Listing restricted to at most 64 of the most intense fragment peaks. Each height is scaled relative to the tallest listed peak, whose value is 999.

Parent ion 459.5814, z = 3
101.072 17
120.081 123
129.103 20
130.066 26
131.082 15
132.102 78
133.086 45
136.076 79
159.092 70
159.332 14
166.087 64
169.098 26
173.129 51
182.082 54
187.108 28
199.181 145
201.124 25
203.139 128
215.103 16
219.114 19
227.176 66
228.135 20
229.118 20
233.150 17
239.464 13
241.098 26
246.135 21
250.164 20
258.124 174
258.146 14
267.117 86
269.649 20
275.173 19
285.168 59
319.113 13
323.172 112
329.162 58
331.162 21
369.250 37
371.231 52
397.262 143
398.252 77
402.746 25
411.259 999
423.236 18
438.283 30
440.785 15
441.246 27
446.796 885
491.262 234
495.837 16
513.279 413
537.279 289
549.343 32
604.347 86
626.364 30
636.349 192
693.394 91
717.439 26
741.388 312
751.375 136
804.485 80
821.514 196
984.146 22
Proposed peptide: RQIDLDVNRTF, 0.99
Mods: none | Molecular formula: C59H97N19O19 | Error: +1.1 ppm | Protein match: USP6 N-terminal-like protein (USP6NL, Q92738) | Position in protein: 142-152 | Taxon: Homo sapiens | Neutral mass: 1375.722 Da
Peaks accounted for:
101.072 17 imm(Q)
120.081 123 imm(F)
129.103 20 n/a
130.066 26 n/a
131.082 15 n/a
132.102 78 n/a
133.086 45 n/a
136.076 79 n/a
159.092 70 n/a
159.332 14 n/a
166.087 64 y1+
169.098 26 n/a
173.129 51 n/a
182.082 54 n/a
187.108 28 n/a
199.181 145 n/a
201.124 25 n/a
203.139 128 n/a
215.103 16 n/a
219.114 19 n/a
227.176 66 n/a
228.135 20 n/a
229.118 20 n/a
233.150 17 n/a
239.464 13 n/a
241.098 26 n/a
246.135 21 n/a
250.164 20 n/a
258.124 174 n/a
258.146 14 n/a
267.117 86 n/a
269.649 20 n/a
275.173 19 n/a
285.168 59 b2+
319.113 13 n/a
323.172 112 n/a
329.162 58 n/a
331.162 21 n/a
369.250 37 n/a
371.231 52 n/a
397.262 143 n/a
398.252 77 b3+
402.746 25 n/a
411.259 999 n/a
423.236 18 y3+
438.283 30 n/a
440.785 15 n/a
441.246 27 n/a
446.796 885 n/a
491.262 234 n/a
495.837 16 n/a
513.279 413 b4+
537.279 289 y4+
549.343 32 n/a
604.347 86 n/a
626.364 30 b5+
636.349 192 y5+
693.394 91 n/a
717.439 26 n/a
741.388 312 b6+
751.375 136 y6+
804.485 80 n/a
821.514 196 n/a
984.146 22 n/a

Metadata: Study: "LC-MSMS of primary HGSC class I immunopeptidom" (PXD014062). The specimen is from Homo sapiens. Survey of the MHC class I immunopeptidome of primary high-grade serous ovarian cancer tumors to find tumor-specific antigens, including those from non-exonic and aberrantly expressed sequences. Each tumor was analysed separately, with some tumors injected twice; there are no treatment or control groups. Recorded for this sample: material: ovarian tumor tissue; clinical group: high-grade serous ovarian carcinoma; extract: MHC class I immunoprecipitated peptides (W6/32). No protease step here; the peptides were measured undigested. Source instrument: Q Exactive HF.